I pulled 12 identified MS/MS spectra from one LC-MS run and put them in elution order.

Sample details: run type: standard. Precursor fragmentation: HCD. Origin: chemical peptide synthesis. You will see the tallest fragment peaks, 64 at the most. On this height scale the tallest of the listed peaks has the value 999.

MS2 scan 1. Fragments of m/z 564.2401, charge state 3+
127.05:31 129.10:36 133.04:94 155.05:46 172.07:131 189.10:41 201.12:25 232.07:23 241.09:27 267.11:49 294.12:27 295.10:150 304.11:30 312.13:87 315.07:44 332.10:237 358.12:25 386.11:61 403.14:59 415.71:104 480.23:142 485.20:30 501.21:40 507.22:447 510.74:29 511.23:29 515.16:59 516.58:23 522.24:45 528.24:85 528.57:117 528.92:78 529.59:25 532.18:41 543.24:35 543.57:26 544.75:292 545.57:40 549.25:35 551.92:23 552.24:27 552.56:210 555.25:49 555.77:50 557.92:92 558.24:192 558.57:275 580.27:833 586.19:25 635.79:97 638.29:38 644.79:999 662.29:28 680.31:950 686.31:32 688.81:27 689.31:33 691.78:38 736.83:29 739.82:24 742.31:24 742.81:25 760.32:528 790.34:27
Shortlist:
1) GNC[Carbamidomethyl]AEAEEGGC[Carbamidomethyl]RGAPR	strong, 90%
Chemical formula: C63H103N25O26S2
Theoretical neutral mass: 1689.6948 Da
Measured neutral mass: 1689.698 Da
Order not shown by the fragments: G1-N2, G9-R16
Fragment assignments:
127.05 31 unassigned
129.10 36 unassigned
133.04 94 imm. C(cam)
155.05 46 b_2-NH3
172.07 131 b_2
189.10 41 unassigned
201.12 25 unassigned
232.07 23 int C[Carbamidomethyl]A
241.09 27 unassigned
267.11 49 unassigned
294.12 27 unassigned
295.10 150 unassigned
304.11 30 a_3
312.13 87 unassigned
315.07 44 b_3-NH3
332.10 237 b_3
358.12 25 unassigned
386.11 61 b_4-NH3
403.14 59 b_4
415.71 104 y_8(2+)
480.23 142 y_9(2+)
485.20 30 unassigned
501.21 40 unassigned
507.22 447 y_14(3+)
510.74 29 unassigned
511.23 29 unassigned
515.16 59 b_5-NH3
516.58 23 unassigned
522.24 45 unassigned
528.24 85 unassigned
528.57 117 unassigned
528.92 78 unassigned
529.59 25 unassigned
532.18 41 b_5
543.24 35 unassigned
543.57 26 unassigned
544.75 292 y_10(2+)
545.57 40 unassigned
549.25 35 unassigned
551.92 23 unassigned
552.24 27 unassigned
552.56 210 unassigned
555.25 49 unassigned
555.77 50 unassigned
557.92 92 unassigned
558.24 192 p-H2O(3+)
558.57 275 p-NH3(3+)
580.27 833 y_11(2+)
586.19 25 b_6-NH3
635.79 97 y_12-H2O(2+)
638.29 38 unassigned
644.79 999 y_12(2+)
662.29 28 unassigned
680.31 950 y_13(2+)
686.31 32 unassigned
688.81 27 unassigned
689.31 33 unassigned
691.78 38 unassigned
736.83 29 unassigned
739.82 24 unassigned
742.31 24 unassigned
742.81 25 unassigned
760.32 528 y_14(2+)
790.34 27 unassigned

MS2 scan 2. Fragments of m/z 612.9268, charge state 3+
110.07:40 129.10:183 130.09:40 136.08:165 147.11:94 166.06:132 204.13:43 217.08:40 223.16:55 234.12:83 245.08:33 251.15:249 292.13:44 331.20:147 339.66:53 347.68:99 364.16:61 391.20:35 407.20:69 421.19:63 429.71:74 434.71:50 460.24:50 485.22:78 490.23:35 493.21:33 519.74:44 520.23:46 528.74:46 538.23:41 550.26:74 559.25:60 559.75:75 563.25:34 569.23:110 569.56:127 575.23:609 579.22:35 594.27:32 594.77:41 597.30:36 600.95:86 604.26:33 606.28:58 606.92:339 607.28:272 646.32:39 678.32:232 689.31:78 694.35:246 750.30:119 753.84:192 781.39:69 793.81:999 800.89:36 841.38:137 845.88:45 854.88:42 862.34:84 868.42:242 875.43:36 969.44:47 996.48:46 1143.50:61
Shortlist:
1) IHSGERPYEC[Carbamidomethyl]DEC[Carbamidomethyl]GK	very strong, 99%
Chemical formula: C74H113N23O28S2
Theoretical neutral mass: 1835.7567 Da
Measured neutral mass: 1835.759 Da
Order not shown by the fragments: G4-D11
Fragment assignments:
110.07 40 imm. H
129.10 183 y_1-H2O
130.09 40 y_1-NH3
136.08 165 imm. Y
147.11 94 y_1
166.06 132 unassigned
204.13 43 y_2
217.08 40 unassigned
223.16 55 a_2
234.12 83 unassigned
245.08 33 unassigned
251.15 249 b_2
292.13 44 unassigned
331.20 147 unassigned
339.66 53 unassigned
347.68 99 unassigned
364.16 61 y_3
391.20 35 unassigned
407.20 69 unassigned
421.19 63 unassigned
429.71 74 unassigned
434.71 50 unassigned
460.24 50 unassigned
485.22 78 unassigned
490.23 35 unassigned
493.21 33 y_4
519.74 44 unassigned
520.23 46 unassigned
528.74 46 unassigned
538.23 41 unassigned
550.26 74 unassigned
559.25 60 unassigned
559.75 75 unassigned
563.25 34 unassigned
569.23 110 unassigned
569.56 127 unassigned
575.23 609 y_14(3+)
579.22 35 unassigned
594.27 32 unassigned
594.77 41 unassigned
597.30 36 unassigned
600.95 86 unassigned
604.26 33 unassigned
606.28 58 unassigned
606.92 339 unassigned
607.28 272 unassigned
646.32 39 unassigned
678.32 232 unassigned
689.31 78 unassigned
694.35 246 unassigned
750.30 119 y_12(2+)
753.84 192 unassigned
781.39 69 unassigned
793.81 999 y_13(2+)
800.89 36 unassigned
841.38 137 unassigned
845.88 45 unassigned
854.88 42 unassigned
862.34 84 y_14(2+)
868.42 242 unassigned
875.43 36 unassigned
969.44 47 unassigned
996.48 46 unassigned
1143.50 61 unassigned
Looks chimeric with: YRTEQYQSSPHEPSK, 3+, precursor 612.96. Ions: y_3 331.20, y_4 460.24, b_4 550.26, y_5 597.30, b_5 678.32, y_6 694.35, y_7 781.39, b_6 841.38, y_8 868.42, b_7 969.44, y_9 996.48, b_9 1143.50

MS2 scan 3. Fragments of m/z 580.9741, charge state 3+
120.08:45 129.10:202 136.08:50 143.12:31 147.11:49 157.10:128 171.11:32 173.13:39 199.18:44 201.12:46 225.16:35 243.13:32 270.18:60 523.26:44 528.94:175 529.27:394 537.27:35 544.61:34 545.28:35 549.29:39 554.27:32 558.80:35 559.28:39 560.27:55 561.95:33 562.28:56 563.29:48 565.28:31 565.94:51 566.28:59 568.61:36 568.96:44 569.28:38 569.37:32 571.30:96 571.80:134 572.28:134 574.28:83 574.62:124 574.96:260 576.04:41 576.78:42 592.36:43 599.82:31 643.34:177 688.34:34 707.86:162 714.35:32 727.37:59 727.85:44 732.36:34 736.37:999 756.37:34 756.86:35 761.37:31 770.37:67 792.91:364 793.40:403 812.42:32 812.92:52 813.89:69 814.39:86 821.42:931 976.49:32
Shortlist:
1) VGLGESSVWTSHRTPK	strong, 90%
Chemical formula: C76H121N23O24
Theoretical neutral mass: 1739.8955 Da
Measured neutral mass: 1739.900 Da
Order not shown by the fragments: S7-P15
Fragment assignments:
120.08 45 unassigned
129.10 202 a_2
136.08 50 unassigned
143.12 31 int GL-CO
147.11 49 y_1
157.10 128 b_2
171.11 32 int GL
173.13 39 unassigned
199.18 44 unassigned
201.12 46 unassigned
225.16 35 unassigned
243.13 32 unassigned
270.18 60 b_3
523.26 44 unassigned
528.94 175 y_14(3+)
529.27 394 unassigned
537.27 35 unassigned
544.61 34 unassigned
545.28 35 unassigned
549.29 39 unassigned
554.27 32 unassigned
558.80 35 unassigned
559.28 39 unassigned
560.27 55 unassigned
561.95 33 unassigned
562.28 56 unassigned
563.29 48 unassigned
565.28 31 unassigned
565.94 51 unassigned
566.28 59 unassigned
568.61 36 unassigned
568.96 44 unassigned
569.28 38 unassigned
569.37 32 unassigned
571.30 96 unassigned
571.80 134 unassigned
572.28 134 unassigned
574.28 83 unassigned
574.62 124 unassigned
574.96 260 unassigned
576.04 41 unassigned
576.78 42 unassigned
592.36 43 unassigned
599.82 31 y_10(2+)
643.34 177 y_11(2+)
688.34 34 unassigned
707.86 162 y_12(2+)
714.35 32 unassigned
727.37 59 y_13-H2O(2+)
727.85 44 unassigned
732.36 34 unassigned
736.37 999 y_13(2+)
756.37 34 unassigned
756.86 35 unassigned
761.37 31 unassigned
770.37 67 unassigned
792.91 364 y_14(2+)
793.40 403 unassigned
812.42 32 y_15-H2O(2+)
812.92 52 y_15-H2O(2+)+i
813.89 69 unassigned
814.39 86 unassigned
821.42 931 y_15(2+)
976.49 32 unassigned

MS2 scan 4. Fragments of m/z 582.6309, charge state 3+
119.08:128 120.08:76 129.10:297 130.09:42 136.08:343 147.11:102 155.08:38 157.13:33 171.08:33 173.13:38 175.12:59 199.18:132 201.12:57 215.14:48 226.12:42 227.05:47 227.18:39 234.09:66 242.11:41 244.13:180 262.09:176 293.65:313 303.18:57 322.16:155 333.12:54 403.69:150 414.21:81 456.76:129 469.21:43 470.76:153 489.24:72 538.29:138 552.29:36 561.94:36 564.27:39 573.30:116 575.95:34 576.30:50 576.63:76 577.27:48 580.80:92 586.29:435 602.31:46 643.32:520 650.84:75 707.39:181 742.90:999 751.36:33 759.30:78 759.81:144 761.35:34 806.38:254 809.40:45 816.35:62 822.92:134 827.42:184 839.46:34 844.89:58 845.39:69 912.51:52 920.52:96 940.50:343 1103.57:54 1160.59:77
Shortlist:
1) TC[Carbamidomethyl]ALRPAGIYGPGEQR	very strong, 99%
Chemical formula: C74H120N24O23S
Theoretical neutral mass: 1744.8679 Da
Measured neutral mass: 1744.871 Da
Order not shown by the fragments: P6-G8, G13-E14
Fragment assignments:
119.08 128 unassigned
120.08 76 unassigned
129.10 297 unassigned
130.09 42 unassigned
136.08 343 imm. Y
147.11 102 unassigned
155.08 38 int GP
157.13 33 unassigned
171.08 33 unassigned
173.13 38 unassigned
175.12 59 y_1
199.18 132 unassigned
201.12 57 unassigned
215.14 48 unassigned
226.12 42 int PAG
227.05 47 unassigned
227.18 39 unassigned
234.09 66 a_2
242.11 41 unassigned
244.13 180 unassigned
262.09 176 b_2
293.65 313 y_5(2+)
303.18 57 y_2
322.16 155 y_6(2+)
333.12 54 b_3
403.69 150 y_7(2+)
414.21 81 b_8(2+)
456.76 129 unassigned
469.21 43 unassigned
470.76 153 b_9(2+)
489.24 72 y_4
538.29 138 unassigned
552.29 36 b_10(2+)
561.94 36 unassigned
564.27 39 y_11-NH3(2+)
573.30 116 unassigned
575.95 34 unassigned
576.30 50 unassigned
576.63 76 p-H2O(3+)
577.27 48 unassigned
580.80 92 b_11(2+)
586.29 435 y_5
602.31 46 b_5
643.32 520 y_6
650.84 75 y_12(2+)
707.39 181 y_13(2+)
742.90 999 y_14(2+)
751.36 33 unassigned
759.30 78 unassigned
759.81 144 unassigned
761.35 34 unassigned
806.38 254 y_7
809.40 45 b_8-H2O
816.35 62 unassigned
822.92 134 y_15(2+)
827.42 184 b_8
839.46 34 unassigned
844.89 58 unassigned
845.39 69 unassigned
912.51 52 a_9
920.52 96 unassigned
940.50 343 b_9
1103.57 54 b_10
1160.59 77 b_11

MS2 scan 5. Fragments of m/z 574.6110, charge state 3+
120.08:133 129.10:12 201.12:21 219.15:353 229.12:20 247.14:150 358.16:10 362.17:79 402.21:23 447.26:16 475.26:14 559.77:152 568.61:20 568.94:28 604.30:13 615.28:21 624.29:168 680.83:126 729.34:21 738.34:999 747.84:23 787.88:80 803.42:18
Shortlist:
1) FVDLEGEEPRSGVC[Carbamidomethyl]K	strong, 90%
Chemical formula: C73H116N20O26S
Theoretical neutral mass: 1720.8090 Da
Measured neutral mass: 1720.811 Da
Order not shown by the fragments: G6-E8, P9-K15
Fragment assignments:
120.08 133 imm. F
129.10 12 y_1-H2O
201.12 21 int DL-CO
219.15 353 a_2
229.12 20 int DL
247.14 150 b_2
358.16 10 int DLE
362.17 79 b_3
402.21 23 y_7(2+)
447.26 16 a_4
475.26 14 b_4
559.77 152 y_10(2+)
568.61 20 p-H2O(3+)
568.94 28 p-H2O(3+)+i
604.30 13 b_5
615.28 21 y_11-H2O(2+)
624.29 168 y_11(2+)
680.83 126 y_12(2+)
729.34 21 y_13-H2O(2+)
738.34 999 y_13(2+)
747.84 23 unassigned
787.88 80 y_14(2+)
803.42 18 y_7

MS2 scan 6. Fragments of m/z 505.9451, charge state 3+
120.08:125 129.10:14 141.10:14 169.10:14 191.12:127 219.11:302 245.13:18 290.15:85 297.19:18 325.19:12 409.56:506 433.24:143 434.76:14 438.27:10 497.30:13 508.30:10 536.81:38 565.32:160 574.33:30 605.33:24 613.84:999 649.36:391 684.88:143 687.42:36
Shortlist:
1) FAAPGGFLGRGPAAAR	strong, 90%
Chemical formula: C69H106N22O17
Theoretical neutral mass: 1514.8106 Da
Measured neutral mass: 1514.813 Da
Order not shown by the fragments: L8-R16
Fragment assignments:
120.08 125 imm. F
129.10 14 unassigned
141.10 14 int AP-CO
169.10 14 int AP
191.12 127 a_2
219.11 302 b_2
245.13 18 unassigned
290.15 85 b_3
297.19 18 unassigned
325.19 12 unassigned
409.56 506 y_13(3+)
433.24 143 y_14(3+)
434.76 14 y_9(2+)
438.27 10 unassigned
497.30 13 unassigned
508.30 10 y_10(2+)
536.81 38 y_11(2+)
565.32 160 y_12(2+)
574.33 30 unassigned
605.33 24 y_13-NH3(2+)
613.84 999 y_13(2+)
649.36 391 y_14(2+)
684.88 143 y_15(2+)
687.42 36 unassigned

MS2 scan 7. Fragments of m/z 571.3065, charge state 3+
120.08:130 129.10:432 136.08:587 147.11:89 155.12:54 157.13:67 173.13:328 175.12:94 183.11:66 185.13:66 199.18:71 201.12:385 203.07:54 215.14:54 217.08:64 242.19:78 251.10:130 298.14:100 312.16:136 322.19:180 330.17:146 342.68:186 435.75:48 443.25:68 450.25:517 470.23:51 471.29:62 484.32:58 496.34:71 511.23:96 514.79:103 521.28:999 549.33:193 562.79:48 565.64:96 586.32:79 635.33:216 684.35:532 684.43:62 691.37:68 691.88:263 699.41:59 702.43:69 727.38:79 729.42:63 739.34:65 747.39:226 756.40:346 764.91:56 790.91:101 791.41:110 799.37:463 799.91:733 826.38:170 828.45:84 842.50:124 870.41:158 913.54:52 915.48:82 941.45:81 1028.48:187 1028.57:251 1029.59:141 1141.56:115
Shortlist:
1) LSEIKISAADYAQFR	very strong, 99%
Chemical formula: C77H122N20O24
Theoretical neutral mass: 1710.8941 Da
Measured neutral mass: 1710.898 Da
Order not shown by the fragments: none
Fragment assignments:
120.08 130 imm. F
129.10 432 unassigned
136.08 587 imm. Y
147.11 89 unassigned
155.12 54 unassigned
157.13 67 unassigned
173.13 328 a_2
175.12 94 y_1
183.11 66 b_2-H2O
185.13 66 unassigned
199.18 71 unassigned
201.12 385 b_2
203.07 54 unassigned
215.14 54 unassigned
217.08 64 int SE
242.19 78 int IK
251.10 130 unassigned
298.14 100 unassigned
312.16 136 b_3-H2O
322.19 180 y_2
330.17 146 b_3
342.68 186 y_5(2+)
435.75 48 unassigned
443.25 68 b_4
450.25 517 y_3
470.23 51 unassigned
471.29 62 unassigned
484.32 58 int EIKI
496.34 71 unassigned
511.23 96 unassigned
514.79 103 b_10(2+)
521.28 999 y_4
549.33 193 unassigned
562.79 48 unassigned
565.64 96 unassigned
586.32 79 unassigned
635.33 216 y_11(2+)
684.35 532 y_5
684.43 62 b_6
691.37 68 unassigned
691.88 263 y_12(2+)
699.41 59 unassigned
702.43 69 unassigned
727.38 79 unassigned
729.42 63 unassigned
739.34 65 unassigned
747.39 226 y_13-H2O(2+)
756.40 346 y_13(2+)
764.91 56 unassigned
790.91 101 y_14-H2O(2+)
791.41 110 y_14-H2O(2+)+i
799.37 463 y_6
799.91 733 y_14(2+)
826.38 170 unassigned
828.45 84 unassigned
842.50 124 b_8
870.41 158 y_7
913.54 52 b_9
915.48 82 unassigned
941.45 81 y_8
1028.48 187 y_9
1028.57 251 b_10
1029.59 141 unassigned
1141.56 115 y_10

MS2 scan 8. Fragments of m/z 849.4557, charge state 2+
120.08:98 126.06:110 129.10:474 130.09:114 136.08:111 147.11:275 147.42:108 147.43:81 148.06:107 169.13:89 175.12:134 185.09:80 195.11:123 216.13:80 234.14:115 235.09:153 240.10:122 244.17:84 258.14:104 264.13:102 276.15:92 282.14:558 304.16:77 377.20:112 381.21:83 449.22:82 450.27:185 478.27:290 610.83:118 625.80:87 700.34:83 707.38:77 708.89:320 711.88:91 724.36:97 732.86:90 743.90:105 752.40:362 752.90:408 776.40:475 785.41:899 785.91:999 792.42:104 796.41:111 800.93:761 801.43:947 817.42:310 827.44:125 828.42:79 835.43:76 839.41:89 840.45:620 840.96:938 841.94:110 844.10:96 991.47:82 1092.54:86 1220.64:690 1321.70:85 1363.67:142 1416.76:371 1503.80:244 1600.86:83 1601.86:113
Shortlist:
1) PPSPVPSFRVAWTEK	very strong, 99%
Chemical formula: C80H120N20O21
Theoretical neutral mass: 1696.8937 Da
Measured neutral mass: 1696.897 Da
Order not shown by the fragments: P4-V5, P6-W12
Fragment assignments:
120.08 98 imm. F
126.06 110 unassigned
129.10 474 y_1-H2O
130.09 114 y_1-NH3
136.08 111 unassigned
147.11 275 y_1
147.42 108 unassigned
147.43 81 unassigned
148.06 107 unassigned
169.13 89 unassigned
175.12 134 unassigned
185.09 80 int PS
195.11 123 b_2
216.13 80 unassigned
234.14 115 unassigned
235.09 153 unassigned
240.10 122 unassigned
244.17 84 unassigned
258.14 104 y_2-H2O
264.13 102 b_3-H2O
276.15 92 y_2
282.14 558 b_3
304.16 77 unassigned
377.20 112 y_3
381.21 83 int PSPV
449.22 82 unassigned
450.27 185 a_5
478.27 290 b_5
610.83 118 y_10(2+)
625.80 87 unassigned
700.34 83 unassigned
707.38 77 unassigned
708.89 320 y_12(2+)
711.88 91 b_13(2+)
724.36 97 unassigned
732.86 90 unassigned
743.90 105 y_13-NH3(2+)
752.40 362 y_13(2+)
752.90 408 y_13(2+)+i
776.40 475 b_14(2+)
785.41 899 unassigned
785.91 999 unassigned
792.42 104 y_14-NH3(2+)
796.41 111 unassigned
800.93 761 y_14(2+)
801.43 947 y_14(2+)+i
817.42 310 unassigned
827.44 125 unassigned
828.42 79 unassigned
835.43 76 unassigned
839.41 89 unassigned
840.45 620 p-H2O(2+)
840.96 938 p-NH3(2+)
841.94 110 unassigned
844.10 96 unassigned
991.47 82 unassigned
1092.54 86 unassigned
1220.64 690 y_10
1321.70 85 b_12
1363.67 142 unassigned
1416.76 371 y_12
1503.80 244 y_13
1600.86 83 y_14
1601.86 113 y_14+i

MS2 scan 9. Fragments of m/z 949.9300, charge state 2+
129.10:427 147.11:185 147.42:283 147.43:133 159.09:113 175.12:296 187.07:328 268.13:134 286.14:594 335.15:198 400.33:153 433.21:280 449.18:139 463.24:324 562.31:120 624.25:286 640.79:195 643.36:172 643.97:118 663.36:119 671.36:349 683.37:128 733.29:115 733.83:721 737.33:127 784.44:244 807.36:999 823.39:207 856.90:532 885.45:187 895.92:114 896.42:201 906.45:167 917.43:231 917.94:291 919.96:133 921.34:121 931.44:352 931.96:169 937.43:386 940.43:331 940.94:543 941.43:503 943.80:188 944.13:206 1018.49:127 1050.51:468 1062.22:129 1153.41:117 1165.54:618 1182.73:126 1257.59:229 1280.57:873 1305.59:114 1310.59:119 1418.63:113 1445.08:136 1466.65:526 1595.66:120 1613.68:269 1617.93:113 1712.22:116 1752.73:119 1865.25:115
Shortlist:
1) GEVFWDDLNC[Carbamidomethyl]TVKC[Carbamidomethyl]R	very strong, 99%
Chemical formula: C81H123N23O26S2
Theoretical neutral mass: 1897.8451 Da
Measured neutral mass: 1897.845 Da
Order not shown by the fragments: G1-E2
Fragment assignments:
129.10 427 unassigned
147.11 185 unassigned
147.42 283 unassigned
147.43 133 unassigned
159.09 113 imm. W
175.12 296 y_1
187.07 328 b_2
268.13 134 b_3-H2O
286.14 594 b_3
335.15 198 y_2
400.33 153 unassigned
433.21 280 b_4
449.18 139 int FWD
463.24 324 y_3
562.31 120 y_4
624.25 286 unassigned
640.79 195 y_10(2+)
643.36 172 unassigned
643.97 118 unassigned
663.36 119 y_5
671.36 349 unassigned
683.37 128 unassigned
733.29 115 unassigned
733.83 721 y_11(2+)
737.33 127 unassigned
784.44 244 unassigned
807.36 999 y_12(2+)
823.39 207 y_6
856.90 532 y_13(2+)
885.45 187 unassigned
895.92 114 unassigned
896.42 201 unassigned
906.45 167 unassigned
917.43 231 unassigned
917.94 291 unassigned
919.96 133 unassigned
921.34 121 unassigned
931.44 352 unassigned
931.96 169 unassigned
937.43 386 y_7
940.43 331 unassigned
940.94 543 unassigned
941.43 503 unassigned
943.80 188 unassigned
944.13 206 unassigned
1018.49 127 unassigned
1050.51 468 y_8
1062.22 129 unassigned
1153.41 117 unassigned
1165.54 618 y_9
1182.73 126 unassigned
1257.59 229 unassigned
1280.57 873 y_10
1305.59 114 unassigned
1310.59 119 unassigned
1418.63 113 unassigned
1445.08 136 unassigned
1466.65 526 y_11
1595.66 120 unassigned
1613.68 269 unassigned
1617.93 113 unassigned
1712.22 116 unassigned
1752.73 119 unassigned
1865.25 115 unassigned

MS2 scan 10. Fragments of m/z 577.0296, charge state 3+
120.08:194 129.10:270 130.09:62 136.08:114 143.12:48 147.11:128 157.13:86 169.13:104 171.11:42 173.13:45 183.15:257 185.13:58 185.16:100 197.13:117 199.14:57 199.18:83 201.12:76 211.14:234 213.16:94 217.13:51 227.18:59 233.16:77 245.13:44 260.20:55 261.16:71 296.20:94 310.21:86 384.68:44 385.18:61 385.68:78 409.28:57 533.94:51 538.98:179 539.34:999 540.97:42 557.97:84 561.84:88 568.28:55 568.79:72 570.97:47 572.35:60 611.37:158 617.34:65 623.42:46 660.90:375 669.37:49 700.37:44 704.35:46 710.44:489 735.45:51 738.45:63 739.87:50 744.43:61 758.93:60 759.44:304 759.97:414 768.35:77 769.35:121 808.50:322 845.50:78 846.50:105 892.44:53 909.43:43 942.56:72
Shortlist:
1) LPVVVVANKADLLHIK	very strong, 99%
Chemical formula: C81H141N21O20
Theoretical neutral mass: 1728.0662 Da
Measured neutral mass: 1728.067 Da
Order not shown by the fragments: A7-A10, L12-H14
Fragment assignments:
120.08 194 unassigned
129.10 270 y_1-H2O
130.09 62 y_1-NH3
136.08 114 unassigned
143.12 48 unassigned
147.11 128 y_1
157.13 86 unassigned
169.13 104 unassigned
171.11 42 unassigned
173.13 45 unassigned
183.15 257 a_2
185.13 58 unassigned
185.16 100 unassigned
197.13 117 unassigned
199.14 57 unassigned
199.18 83 unassigned
201.12 76 unassigned
211.14 234 b_2
213.16 94 unassigned
217.13 51 unassigned
227.18 59 unassigned
233.16 77 unassigned
245.13 44 unassigned
260.20 55 y_2
261.16 71 unassigned
296.20 94 int PVV
310.21 86 b_3
384.68 44 unassigned
385.18 61 unassigned
385.68 78 unassigned
409.28 57 b_4
533.94 51 unassigned
538.98 179 unassigned
539.34 999 y_15(3+)
540.97 42 unassigned
557.97 84 unassigned
561.84 88 y_10(2+)
568.28 55 unassigned
568.79 72 unassigned
570.97 47 unassigned
572.35 60 unassigned
611.37 158 y_11(2+)
617.34 65 unassigned
623.42 46 y_5
660.90 375 y_12(2+)
669.37 49 unassigned
700.37 44 unassigned
704.35 46 unassigned
710.44 489 y_13(2+)
735.45 51 b_14(2+)
738.45 63 y_6
739.87 50 unassigned
744.43 61 unassigned
758.93 60 unassigned
759.44 304 unassigned
759.97 414 y_14(2+)
768.35 77 unassigned
769.35 121 unassigned
808.50 322 y_15(2+)
845.50 78 unassigned
846.50 105 unassigned
892.44 53 unassigned
909.43 43 unassigned
942.56 72 unassigned

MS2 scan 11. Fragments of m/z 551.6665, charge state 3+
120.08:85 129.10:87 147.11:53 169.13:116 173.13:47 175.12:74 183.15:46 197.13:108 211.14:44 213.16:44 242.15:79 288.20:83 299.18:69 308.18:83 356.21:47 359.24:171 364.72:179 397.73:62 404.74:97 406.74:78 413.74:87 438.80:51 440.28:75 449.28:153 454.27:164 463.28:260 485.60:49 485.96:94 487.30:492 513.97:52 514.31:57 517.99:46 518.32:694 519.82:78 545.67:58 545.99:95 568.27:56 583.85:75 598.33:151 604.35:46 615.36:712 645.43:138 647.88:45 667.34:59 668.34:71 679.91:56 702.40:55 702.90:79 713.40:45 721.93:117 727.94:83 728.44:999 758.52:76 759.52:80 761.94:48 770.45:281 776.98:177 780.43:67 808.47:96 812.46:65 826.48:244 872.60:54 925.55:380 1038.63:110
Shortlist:
1) LPTRSLGTVLQQALR	very strong, 99%
Chemical formula: C72H129N23O21
Theoretical neutral mass: 1651.9733 Da
Measured neutral mass: 1651.978 Da
Order not shown by the fragments: T3-T8
Fragment assignments:
120.08 85 unassigned
129.10 87 unassigned
147.11 53 unassigned
169.13 116 unassigned
173.13 47 unassigned
175.12 74 y_1
183.15 46 a_2
197.13 108 unassigned
211.14 44 b_2
213.16 44 int VL
242.15 79 int LQ
288.20 83 y_2
299.18 69 unassigned
308.18 83 y_5(2+)
356.21 47 y_6-NH3(2+)
359.24 171 y_3
364.72 179 y_6(2+)
397.73 62 unassigned
404.74 97 b_8-H2O(2+)
406.74 78 unassigned
413.74 87 b_8(2+)
438.80 51 unassigned
440.28 75 unassigned
449.28 153 unassigned
454.27 164 b_9-H2O(2+)
463.28 260 b_9(2+)
485.60 49 unassigned
485.96 94 unassigned
487.30 492 y_4
513.97 52 y_14(3+)
514.31 57 y_14(3+)+i
517.99 46 unassigned
518.32 694 unassigned
519.82 78 b_10(2+)
545.67 58 p-H2O(3+)
545.99 95 p-NH3(3+)
568.27 56 unassigned
583.85 75 b_11(2+)
598.33 151 y_5-NH3
604.35 46 unassigned
615.36 712 y_5
645.43 138 unassigned
647.88 45 b_12(2+)
667.34 59 unassigned
668.34 71 unassigned
679.91 56 unassigned
702.40 55 unassigned
702.90 79 unassigned
713.40 45 unassigned
721.93 117 y_13(2+)
727.94 83 unassigned
728.44 999 y_6
758.52 76 unassigned
759.52 80 unassigned
761.94 48 y_14-NH3(2+)
770.45 281 y_14(2+)
776.98 177 unassigned
780.43 67 unassigned
808.47 96 b_8-H2O
812.46 65 unassigned
826.48 244 b_8
872.60 54 unassigned
925.55 380 b_9
1038.63 110 b_10

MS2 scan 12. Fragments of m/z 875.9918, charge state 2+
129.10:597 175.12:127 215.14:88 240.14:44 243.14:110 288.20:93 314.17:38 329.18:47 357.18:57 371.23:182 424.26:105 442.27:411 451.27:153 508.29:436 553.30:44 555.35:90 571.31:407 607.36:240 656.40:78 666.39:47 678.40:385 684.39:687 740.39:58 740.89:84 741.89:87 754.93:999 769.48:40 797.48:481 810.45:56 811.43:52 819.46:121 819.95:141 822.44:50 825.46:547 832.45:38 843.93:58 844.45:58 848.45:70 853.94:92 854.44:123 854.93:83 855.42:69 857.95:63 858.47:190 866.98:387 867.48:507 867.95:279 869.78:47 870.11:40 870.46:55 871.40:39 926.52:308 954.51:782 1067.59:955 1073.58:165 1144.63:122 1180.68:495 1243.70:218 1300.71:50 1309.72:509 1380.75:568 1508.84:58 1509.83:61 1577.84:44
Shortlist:
1) LEKAEILEFAVGYLR	very strong, 99%
Chemical formula: C82H131N19O23
Theoretical neutral mass: 1749.9665 Da
Measured neutral mass: 1749.969 Da
Order not shown by the fragments: none
Fragment assignments:
129.10 597 unassigned
175.12 127 y_1
215.14 88 a_2
240.14 44 unassigned
243.14 110 b_2
288.20 93 y_2
314.17 38 int AEI
329.18 47 int EKA
357.18 57 unassigned
371.23 182 b_3
424.26 105 b_4-H2O
442.27 411 b_4
451.27 153 y_3
508.29 436 y_4
553.30 44 b_5-H2O
555.35 90 unassigned
571.31 407 b_5
607.36 240 y_5
656.40 78 a_6
666.39 47 b_6-H2O
678.40 385 y_6
684.39 687 b_6
740.39 58 unassigned
740.89 84 unassigned
741.89 87 unassigned
754.93 999 y_13(2+)
769.48 40 a_7
797.48 481 b_7
810.45 56 y_14-H2O(2+)
811.43 52 unassigned
819.46 121 y_14(2+)
819.95 141 unassigned
822.44 50 unassigned
825.46 547 y_7
832.45 38 unassigned
843.93 58 unassigned
844.45 58 unassigned
848.45 70 unassigned
853.94 92 unassigned
854.44 123 unassigned
854.93 83 unassigned
855.42 69 unassigned
857.95 63 unassigned
858.47 190 unassigned
866.98 387 p-H2O(2+)
867.48 507 p-NH3(2+)
867.95 279 unassigned
869.78 47 unassigned
870.11 40 unassigned
870.46 55 unassigned
871.40 39 unassigned
926.52 308 b_8
954.51 782 y_8
1067.59 955 y_9
1073.58 165 b_9
1144.63 122 b_10
1180.68 495 y_10
1243.70 218 b_11
1300.71 50 b_12
1309.72 509 y_11
1380.75 568 y_12
1508.84 58 y_13
1509.83 61 unassigned
1577.84 44 unassigned